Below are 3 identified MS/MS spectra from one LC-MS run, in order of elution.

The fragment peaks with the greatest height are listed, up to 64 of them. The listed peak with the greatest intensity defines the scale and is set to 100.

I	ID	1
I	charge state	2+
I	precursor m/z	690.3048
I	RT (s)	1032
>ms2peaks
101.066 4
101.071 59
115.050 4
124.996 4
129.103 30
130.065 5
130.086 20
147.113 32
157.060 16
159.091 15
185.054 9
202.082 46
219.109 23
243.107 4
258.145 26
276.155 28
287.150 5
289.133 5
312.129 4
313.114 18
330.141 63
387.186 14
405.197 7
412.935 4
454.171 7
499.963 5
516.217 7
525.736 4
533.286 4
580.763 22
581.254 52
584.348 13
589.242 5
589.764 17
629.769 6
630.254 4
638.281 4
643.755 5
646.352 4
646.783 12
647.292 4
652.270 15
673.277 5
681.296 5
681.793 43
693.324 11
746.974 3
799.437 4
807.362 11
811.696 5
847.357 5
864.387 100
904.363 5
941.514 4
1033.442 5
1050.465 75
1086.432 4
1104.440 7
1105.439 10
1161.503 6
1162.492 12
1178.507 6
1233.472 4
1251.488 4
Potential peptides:
  SNQWGNC[Carbamidomethyl]KEEK	0.99
Modified residues: carbamidomethylation on C7; Precursor mass error: +1.1 ppm; Protein's organism: Homo sapiens; Measured neutral mass: 1378.595 Da; Order not shown by the fragments: none
Ions assigned:
ion	m/z
y7	864.387
y8	1050.465
b3	330.141
imm Q	101.071
y9-NH3++	581.254
b2	202.082
parent-NH3++	681.793
y1	147.113
y1-H2O	129.103
y2	276.155
y2-H2O	258.145
y9-H2O++	580.763
y1-NH3	130.086
b3-NH3	313.114
y9++	589.764
imm W	159.091
y3-H2O	387.186
y10++	646.783
y6	807.362
y5	693.324
b2-NH3	185.054
b4	516.217
y3	405.197
b9	1104.440
y9-NH3	1161.503
y9	1178.507
parent-H2O++	681.296
y8-NH3	1033.442
int. C[Carbamidomethyl]K	289.133
y7-NH3	847.357
y4	533.286
b9-H2O	1086.432
b10	1233.472
y10-NH3++	638.281
int. NQ	243.107
y8++	525.736
b3-H2O	312.129

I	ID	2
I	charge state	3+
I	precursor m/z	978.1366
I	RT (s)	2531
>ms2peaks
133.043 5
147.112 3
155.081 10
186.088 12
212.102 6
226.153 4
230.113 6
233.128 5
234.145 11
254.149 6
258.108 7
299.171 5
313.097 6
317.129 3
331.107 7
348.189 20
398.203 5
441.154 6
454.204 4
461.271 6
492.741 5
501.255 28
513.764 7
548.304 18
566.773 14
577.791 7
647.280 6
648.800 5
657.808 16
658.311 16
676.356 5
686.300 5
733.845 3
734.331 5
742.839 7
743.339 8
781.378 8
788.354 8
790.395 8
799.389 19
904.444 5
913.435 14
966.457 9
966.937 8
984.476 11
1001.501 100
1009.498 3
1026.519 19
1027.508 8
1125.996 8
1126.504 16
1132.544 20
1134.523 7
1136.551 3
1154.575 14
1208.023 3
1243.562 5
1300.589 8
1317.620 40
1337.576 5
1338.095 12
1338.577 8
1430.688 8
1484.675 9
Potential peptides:
  GPVGSGSSGINIQC[Carbamidomethyl]STIGQMPNNQSINSK	0.99
Modified residues: carbamidomethylation on C14; Precursor mass error: +2.2 ppm; Protein's organism: Homo sapiens; Measured neutral mass: 2931.388 Da; Order not shown by the fragments: G1-P2, G4-S5, G6-G9, C14-T16, G18-Q19
Ions assigned:
ion	m/z
y9	1001.501
y12	1317.620
y9++	501.255
y10	1132.544
y3	348.189
b10	799.389
b12	1026.519
y5	548.304
a9	658.311
b13	1154.575
b11	913.435
y10++	566.773
int. GQ	186.088
y9-NH3	984.476
y2	234.145
b2	155.081
b16-H2O	1484.675
b10-H2O	781.378
y7	790.395
y12-NH3	1300.589
y13	1430.688
int. PN	212.102
b3	254.149
y4	461.271
b9	686.300
int. IGQ	299.171
y11-NH3	1243.562
y6	676.356
b5	398.203
imm C(cam)	133.043
y9-NH3++	492.741
y8	904.444
int. PNNQ	454.204
a3	226.153
int. GQM	317.129
y1	147.112
b13-H2O	1136.551
b12-NH3	1009.498

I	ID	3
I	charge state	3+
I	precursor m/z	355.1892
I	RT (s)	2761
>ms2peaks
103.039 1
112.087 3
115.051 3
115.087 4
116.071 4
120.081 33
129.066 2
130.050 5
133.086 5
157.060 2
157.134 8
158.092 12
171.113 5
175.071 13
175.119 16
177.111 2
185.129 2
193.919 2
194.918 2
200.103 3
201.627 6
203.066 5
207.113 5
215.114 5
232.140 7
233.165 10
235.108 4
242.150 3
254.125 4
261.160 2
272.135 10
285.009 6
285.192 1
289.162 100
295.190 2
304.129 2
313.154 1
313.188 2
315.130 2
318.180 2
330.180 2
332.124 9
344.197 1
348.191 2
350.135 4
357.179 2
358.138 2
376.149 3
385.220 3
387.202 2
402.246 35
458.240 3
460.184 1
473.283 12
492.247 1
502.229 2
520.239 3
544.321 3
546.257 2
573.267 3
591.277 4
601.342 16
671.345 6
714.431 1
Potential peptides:
  DSFLGAALGGR	0.99
Modified residues: none; Precursor mass error: -0.0 ppm; Protein's organism: Homo sapiens; Measured neutral mass: 1062.546 Da; Order not shown by the fragments: D1-S2
Ions assigned:
ion	m/z
y3	289.162
y4	402.246
imm F	120.081
y1	175.119
y7	601.342
a2	175.071
y5	473.283
y1-NH3	158.092
int. FL-CO	233.165
y3-NH3	272.135
b3-H2O	332.124
int. AL-CO	157.134
y2	232.140
y4++	201.627
y2-NH3	215.114
b2	203.066
int. SF-CO	207.113
int. LG	171.113
int. SF	235.108
b3	350.135
b6	591.277
b6-H2O	573.267
y6	544.321
imm R-NH3	112.087
int. LGA	242.150
b5	520.239
y4-NH3	385.220
int. GAA	200.103
int. GG	115.051
int. GA	129.066
int. FLG	318.180
int. FL	261.160
int. AL	185.129
b5-H2O	502.229
int. SFL	348.191
int. SFL-H2O	330.180
int. LGAA	313.188
y8	714.431
a5	492.247

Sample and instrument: The sample analysed here came from Homo sapiens. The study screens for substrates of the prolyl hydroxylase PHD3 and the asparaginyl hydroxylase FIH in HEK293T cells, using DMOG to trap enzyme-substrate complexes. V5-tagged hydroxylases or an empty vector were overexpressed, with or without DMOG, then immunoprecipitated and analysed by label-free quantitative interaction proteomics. The sample: strain: HEK293T; medium: DMEM with 10% fetal calf serum and 2 mM glutamine; method: Q Exactive, HCD, label-free. The protease used was trypsin. Fragmentation = HCD.